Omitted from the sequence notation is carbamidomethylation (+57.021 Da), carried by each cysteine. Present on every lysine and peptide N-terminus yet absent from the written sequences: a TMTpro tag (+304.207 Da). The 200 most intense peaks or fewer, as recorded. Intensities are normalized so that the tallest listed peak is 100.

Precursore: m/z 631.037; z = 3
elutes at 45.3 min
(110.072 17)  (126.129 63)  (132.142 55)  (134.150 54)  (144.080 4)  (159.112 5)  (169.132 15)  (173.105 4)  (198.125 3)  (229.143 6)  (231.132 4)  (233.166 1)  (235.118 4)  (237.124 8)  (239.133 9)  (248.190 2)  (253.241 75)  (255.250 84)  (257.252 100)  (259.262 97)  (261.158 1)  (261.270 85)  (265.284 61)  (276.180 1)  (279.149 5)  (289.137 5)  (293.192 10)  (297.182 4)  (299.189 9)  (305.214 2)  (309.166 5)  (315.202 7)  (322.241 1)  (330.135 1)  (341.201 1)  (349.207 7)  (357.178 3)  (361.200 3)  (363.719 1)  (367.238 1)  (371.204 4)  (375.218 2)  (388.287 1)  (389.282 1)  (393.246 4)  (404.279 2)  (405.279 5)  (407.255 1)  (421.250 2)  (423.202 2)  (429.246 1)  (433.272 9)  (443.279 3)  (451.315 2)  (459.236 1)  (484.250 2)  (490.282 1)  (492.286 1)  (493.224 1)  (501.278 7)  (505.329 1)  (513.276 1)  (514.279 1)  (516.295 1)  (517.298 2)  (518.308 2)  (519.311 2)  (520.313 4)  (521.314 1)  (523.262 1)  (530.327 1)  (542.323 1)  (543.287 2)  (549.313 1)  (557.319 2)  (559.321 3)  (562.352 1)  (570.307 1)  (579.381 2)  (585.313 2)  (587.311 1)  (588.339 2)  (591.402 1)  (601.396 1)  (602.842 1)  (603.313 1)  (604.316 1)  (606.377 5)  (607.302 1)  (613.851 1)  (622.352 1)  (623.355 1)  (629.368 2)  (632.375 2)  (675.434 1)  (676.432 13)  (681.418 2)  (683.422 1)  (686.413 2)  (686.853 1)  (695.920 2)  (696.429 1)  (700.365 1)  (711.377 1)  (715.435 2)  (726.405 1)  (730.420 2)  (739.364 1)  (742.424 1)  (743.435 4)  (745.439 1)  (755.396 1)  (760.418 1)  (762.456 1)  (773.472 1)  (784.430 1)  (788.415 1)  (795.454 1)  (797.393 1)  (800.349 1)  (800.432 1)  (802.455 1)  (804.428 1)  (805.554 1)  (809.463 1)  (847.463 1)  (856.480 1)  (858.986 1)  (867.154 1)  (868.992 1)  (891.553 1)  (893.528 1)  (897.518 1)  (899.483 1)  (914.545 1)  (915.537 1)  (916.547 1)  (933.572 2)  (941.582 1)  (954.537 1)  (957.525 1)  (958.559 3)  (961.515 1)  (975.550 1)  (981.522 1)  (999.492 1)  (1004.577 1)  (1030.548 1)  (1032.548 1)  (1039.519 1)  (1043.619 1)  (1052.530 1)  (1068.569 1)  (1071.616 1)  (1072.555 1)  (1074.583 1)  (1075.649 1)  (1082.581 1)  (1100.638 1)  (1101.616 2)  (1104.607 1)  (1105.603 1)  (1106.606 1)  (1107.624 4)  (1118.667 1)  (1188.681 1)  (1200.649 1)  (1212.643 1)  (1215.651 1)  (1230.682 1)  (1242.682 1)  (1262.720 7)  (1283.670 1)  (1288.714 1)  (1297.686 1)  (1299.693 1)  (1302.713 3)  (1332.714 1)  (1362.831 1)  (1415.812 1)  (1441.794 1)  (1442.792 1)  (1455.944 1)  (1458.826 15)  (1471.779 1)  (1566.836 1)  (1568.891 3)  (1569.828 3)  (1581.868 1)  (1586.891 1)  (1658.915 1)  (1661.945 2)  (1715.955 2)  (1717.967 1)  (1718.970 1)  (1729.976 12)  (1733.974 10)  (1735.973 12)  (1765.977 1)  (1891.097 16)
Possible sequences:
* QPVGSGQKPQTR 0.90
Backbone bonds with an ion: 8 of 11; Observed mass: 1890.089 Da
Peak labels:
- reporter ion, 126.13
- reporter ion, 132.14
- reporter ion, 134.15
- precursor, 1891.10
- y11, 1458.83
- b1, 433.27
- y9, 1262.72
- y4, 501.28
- a1, 405.28
- y4-NH3, 484.25
- y7-NH3, 1101.62
- y5, 933.57
- b4, 686.41
- whole tag, 305.21
- b8++, 695.92
- a3, 601.40
- b2, 530.33
- y11-NH3, 1441.79
- y5-NH3, 916.55
- y11-NH3 isotope, 1442.79
- b11++, 858.99
- y6-H2O, 1043.62
- y7, 1118.67
- y8-NH3, 1188.68
- y7-H2O, 1100.64

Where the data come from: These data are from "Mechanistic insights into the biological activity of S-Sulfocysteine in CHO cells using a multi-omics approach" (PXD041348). The sample was taken from Cricetulus griseus. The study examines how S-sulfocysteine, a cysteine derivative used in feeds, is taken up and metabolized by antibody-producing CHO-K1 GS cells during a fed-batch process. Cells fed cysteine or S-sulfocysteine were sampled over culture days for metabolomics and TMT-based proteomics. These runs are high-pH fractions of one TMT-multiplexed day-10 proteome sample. Digestion enzyme: trypsin. Source instrument: timsTOF Pro.